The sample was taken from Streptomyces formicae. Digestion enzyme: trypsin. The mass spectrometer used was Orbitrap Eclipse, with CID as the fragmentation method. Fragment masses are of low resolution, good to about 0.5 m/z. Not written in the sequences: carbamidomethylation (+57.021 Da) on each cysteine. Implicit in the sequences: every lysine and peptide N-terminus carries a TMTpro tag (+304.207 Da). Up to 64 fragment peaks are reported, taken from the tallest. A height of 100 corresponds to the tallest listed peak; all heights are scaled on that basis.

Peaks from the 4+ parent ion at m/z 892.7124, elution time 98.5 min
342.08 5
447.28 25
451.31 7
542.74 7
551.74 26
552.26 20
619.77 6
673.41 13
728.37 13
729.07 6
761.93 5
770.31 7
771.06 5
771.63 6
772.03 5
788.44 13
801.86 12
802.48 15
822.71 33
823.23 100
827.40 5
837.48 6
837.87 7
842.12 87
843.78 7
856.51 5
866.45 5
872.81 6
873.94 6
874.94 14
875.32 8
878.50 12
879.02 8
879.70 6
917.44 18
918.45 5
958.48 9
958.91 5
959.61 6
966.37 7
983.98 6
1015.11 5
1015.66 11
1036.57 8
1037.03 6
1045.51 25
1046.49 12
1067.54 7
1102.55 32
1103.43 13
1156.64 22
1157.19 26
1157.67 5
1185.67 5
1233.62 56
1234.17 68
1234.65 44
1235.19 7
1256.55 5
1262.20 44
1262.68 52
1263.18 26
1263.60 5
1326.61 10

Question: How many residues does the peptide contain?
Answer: A total of 27 residues.

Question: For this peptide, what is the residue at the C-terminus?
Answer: Arginine (R).

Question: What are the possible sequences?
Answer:
  AAPEDEQGPGPWIEIAFGKDDDAVYLR	0.99

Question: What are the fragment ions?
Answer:
451.31 y3
966.37 y8
728.37 y10(2+)
801.86 y11(2+)
837.48 y12(2+)
958.48 y14(2+)
1015.11 y15(2+)
1156.64 y17(2+)
1233.62 y19(2+)
823.23 y19(3+)
1262.20 y20(2+)
842.12 y20(3+)
1326.61 y21(2+)
447.28 b2
673.41 b4
788.44 b5
917.44 b6
1045.51 b7
1102.55 b8
551.74 b8(2+)
1256.55 b10
918.45 b6 M+1
1046.49 b7 M+1
1103.43 b8 M+1

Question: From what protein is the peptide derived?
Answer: DUF397 domain-containing protein (KY5_3832, A0A291QAM1), residues 29 to 55.